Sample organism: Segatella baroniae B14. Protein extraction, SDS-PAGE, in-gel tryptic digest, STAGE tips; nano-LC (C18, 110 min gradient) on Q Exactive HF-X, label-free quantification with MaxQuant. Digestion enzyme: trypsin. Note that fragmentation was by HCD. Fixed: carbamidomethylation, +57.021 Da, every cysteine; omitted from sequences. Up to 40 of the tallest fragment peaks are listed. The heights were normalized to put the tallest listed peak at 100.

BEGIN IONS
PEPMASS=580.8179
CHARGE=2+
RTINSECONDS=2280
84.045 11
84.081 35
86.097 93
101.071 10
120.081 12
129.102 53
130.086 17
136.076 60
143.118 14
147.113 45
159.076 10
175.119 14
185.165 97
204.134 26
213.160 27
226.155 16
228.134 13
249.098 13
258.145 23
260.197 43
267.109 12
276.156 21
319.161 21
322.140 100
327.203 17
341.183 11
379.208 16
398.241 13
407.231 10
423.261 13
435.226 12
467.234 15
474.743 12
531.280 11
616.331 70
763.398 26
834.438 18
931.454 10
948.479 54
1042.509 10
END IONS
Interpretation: VINAFPKDEK (0.99)
Elemental formula: C53H85N13O16 | Calculated monoisotopic mass: 1159.6237 Da | Error: -2.1 ppm | Explained intensity: 64% | Cleavages seen: 7 of 9 | Observed mass: 1159.621 Da
Annotation:
ion	m/z
immonium E-H2O	84.045
immonium K-NH3	84.081
immonium L/I	86.097
immonium F	120.081
y1-H2O	129.102
y1-NH3	130.086
y1	147.113
a2	185.165
b2	213.160
internal PK	226.155
internal IN	228.134
y2-H2O	258.145
y2	276.156
b3	327.203
internal PKD	341.183
b4	398.241
y8++	474.743
y9++	531.280
y5	616.331
y6	763.398
y7	834.438
y8-NH3	931.454
y8	948.479